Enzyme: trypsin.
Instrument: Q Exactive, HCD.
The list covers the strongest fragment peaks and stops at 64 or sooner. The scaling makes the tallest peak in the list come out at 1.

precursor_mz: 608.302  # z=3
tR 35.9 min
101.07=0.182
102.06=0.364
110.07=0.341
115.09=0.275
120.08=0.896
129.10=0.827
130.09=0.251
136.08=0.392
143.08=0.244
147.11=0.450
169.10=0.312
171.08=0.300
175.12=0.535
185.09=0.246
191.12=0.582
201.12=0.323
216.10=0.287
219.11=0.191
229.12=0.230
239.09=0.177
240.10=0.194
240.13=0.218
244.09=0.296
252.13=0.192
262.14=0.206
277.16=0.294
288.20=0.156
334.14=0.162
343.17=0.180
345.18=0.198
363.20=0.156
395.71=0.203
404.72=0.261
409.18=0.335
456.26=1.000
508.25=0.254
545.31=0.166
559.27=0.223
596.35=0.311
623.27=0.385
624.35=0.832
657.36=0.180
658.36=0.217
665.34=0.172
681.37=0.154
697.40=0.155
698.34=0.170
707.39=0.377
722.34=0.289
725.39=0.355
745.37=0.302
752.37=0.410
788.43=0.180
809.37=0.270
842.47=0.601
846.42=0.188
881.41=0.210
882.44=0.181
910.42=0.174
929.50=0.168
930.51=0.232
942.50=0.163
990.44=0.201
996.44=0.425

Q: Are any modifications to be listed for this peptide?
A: Yes. On the peptide: oxidation on M15.

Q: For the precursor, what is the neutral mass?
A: Subtract 1.00728 from the m/z and multiply the result by 3: 1821.884 Da.

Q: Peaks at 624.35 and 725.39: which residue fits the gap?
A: The gap is 101.04, which matches threonine (T), residue mass 101.05.

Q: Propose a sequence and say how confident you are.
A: RGELPATTSTSVDVM(+15.99)DK (high, 99%)

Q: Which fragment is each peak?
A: b4 (456.26), b6 (624.35), y1-H2O (129.10), y1 (147.11), y5 (623.27), b7-H2O (707.39), immonium E (102.06), b7 (725.39), y3 (409.18), a6 (596.35), y7-CH4SO (745.37), b5^2 (277.16), y6 (722.34), y7 (809.37), b8-H2O^2 (404.72), y4 (508.25), y1-NH3 (130.09), y5-CH4SO (559.27), y2 (262.14), y3-CH4SO (345.18), y8-CH4SO (846.42), b3 (343.17), y8 (910.42), b7^2 (363.20), a7 (697.40)

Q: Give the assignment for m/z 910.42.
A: Ion y8 is the peak at m/z 910.42: the last 8 residues (TSVDVMDK), charge 1+.